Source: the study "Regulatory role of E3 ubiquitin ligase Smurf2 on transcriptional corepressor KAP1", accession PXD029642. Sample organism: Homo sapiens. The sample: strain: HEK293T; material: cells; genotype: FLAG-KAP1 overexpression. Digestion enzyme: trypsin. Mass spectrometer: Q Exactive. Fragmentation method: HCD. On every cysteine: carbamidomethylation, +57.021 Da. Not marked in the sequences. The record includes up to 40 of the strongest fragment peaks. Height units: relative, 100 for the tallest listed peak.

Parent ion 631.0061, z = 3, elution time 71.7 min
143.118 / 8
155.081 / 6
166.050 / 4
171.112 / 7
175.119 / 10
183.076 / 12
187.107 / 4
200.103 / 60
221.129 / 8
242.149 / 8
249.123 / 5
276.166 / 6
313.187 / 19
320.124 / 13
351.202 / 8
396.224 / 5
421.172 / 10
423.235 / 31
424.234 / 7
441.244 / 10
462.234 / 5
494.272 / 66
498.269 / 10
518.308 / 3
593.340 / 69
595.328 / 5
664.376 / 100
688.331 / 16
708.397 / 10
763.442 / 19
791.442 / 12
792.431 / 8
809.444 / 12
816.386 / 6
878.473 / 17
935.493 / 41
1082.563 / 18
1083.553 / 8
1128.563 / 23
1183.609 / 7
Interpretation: AQIQGPLTFGDVAVAFTR
Confidence: 99%
Mods: none
Formula: C86H135N23O25
Calculated mass: 1889.9999 Da
Mass error: -1.8 ppm
Share of listed intensity explained: 90%
Bonds covered: 15 of 17
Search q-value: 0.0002
From protein: Zinc finger protein 485 (ZNF485, Q8NCK3)
Taxon: Homo sapiens
Observed mass: 1889.996 Da
Ions assigned:
ion	m/z
y1	175.12
y2	276.17
y3	423.24
y4	494.27
y5	593.34
y6	664.38
y7	763.44
y8	878.47
y9	935.49
y10	1082.56
y11	1183.61
b2	200.10
b3	313.19
b4	441.24
b5	498.27
b7	708.40
b8	809.44
b11	1128.56
b2-NH3	183.08
b8-H2O	791.44
b8-NH3	792.43
int(VA-CO)	143.12
int(GP)	155.08
int(VA)	171.11
int(TF-CO)	221.13
int(QI)	242.15
int(TF)	249.12
int(FGD)	320.12
int(IQGP)	396.22
int(TFGD)	421.17